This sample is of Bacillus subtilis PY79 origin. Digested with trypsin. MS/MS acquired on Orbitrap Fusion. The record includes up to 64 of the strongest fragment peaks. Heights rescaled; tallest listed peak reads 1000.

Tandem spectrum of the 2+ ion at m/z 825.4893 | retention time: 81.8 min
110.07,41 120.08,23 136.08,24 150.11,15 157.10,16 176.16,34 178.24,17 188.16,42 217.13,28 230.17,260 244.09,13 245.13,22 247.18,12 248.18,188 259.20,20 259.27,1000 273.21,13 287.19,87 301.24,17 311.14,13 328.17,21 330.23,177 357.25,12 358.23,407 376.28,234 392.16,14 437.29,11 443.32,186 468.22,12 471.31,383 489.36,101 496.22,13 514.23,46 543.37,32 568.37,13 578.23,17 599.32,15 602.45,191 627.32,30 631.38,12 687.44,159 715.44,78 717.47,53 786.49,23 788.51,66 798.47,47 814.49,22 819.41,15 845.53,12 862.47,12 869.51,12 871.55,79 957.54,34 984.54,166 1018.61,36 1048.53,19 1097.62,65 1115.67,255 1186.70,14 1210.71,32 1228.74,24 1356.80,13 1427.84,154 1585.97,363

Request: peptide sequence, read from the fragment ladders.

The precursor has m/z 825.4893 and charge 2+, which gives a neutral mass of 1648.964 Da.

Reading from the C-terminal end, the y series starts at water plus a proton (19.018):
y1 376.28: +357.26 = K(+229.16)
y2 489.36: +113.08 = L/I
y3 602.45: +113.09 = L/I
y4 717.47: +115.02 = D
y5 788.51: +71.04 = A
Subtracting the last y ion from MH+: 861.46 = a stretch of undetermined residues

Start at 1.007 (a proton) and follow the b series from the N-terminus:
b1 287.19: +286.18 = G with the terminal +229.16
b2 358.23: +71.04 = A
b3 471.31: +113.08 = L/I
b4 568.37: +97.06 = P
b5 715.44: +147.07 = F
b6 862.47: +147.03 = M(+15.99)
b ion 1048.53: +186.06 = maybe W, or A + D, or E + G; order not shown
Delta (MH+ - H2O - last b): 583.43 = a stretch of undetermined residues

The matching peptide is (tmt)-GALPFM(ox)ADLIK(tmt); 1648.963 Da is its calculated mass. The ladders do not distinguish L from I.

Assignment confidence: 99%
Annotation:
| m/z | ion |
|---|---|
| 120.08 | imm F |
| 230.17 | intact tag |
| 259.20 | a1 |
| 287.19 | b1 |
| 330.23 | a2 |
| 358.23 | b2 |
| 376.28 | y1 |
| 392.16 | int(PFM(ox)) |
| 443.32 | a3 |
| 471.31 | b3 |
| 489.36 | y2 |
| 568.37 | b4 |
| 578.23 | int(PFM(ox)AD) |
| 602.45 | y3 |
| 687.44 | a5 |
| 715.44 | b5 |
| 717.47 | y4 |
| 788.51 | y5 |
| 798.47 | b6-CH4SO |
| 862.47 | b6 |
| 869.51 | b7-CH4SO |
| 871.55 | y6-CH4SO |
| 984.54 | b8-CH4SO |
| 1018.61 | y7-CH4SO |
| 1048.53 | b8 |
| 1097.62 | b9-CH4SO |
| 1115.67 | y8-CH4SO |
| 1210.71 | b10-CH4SO |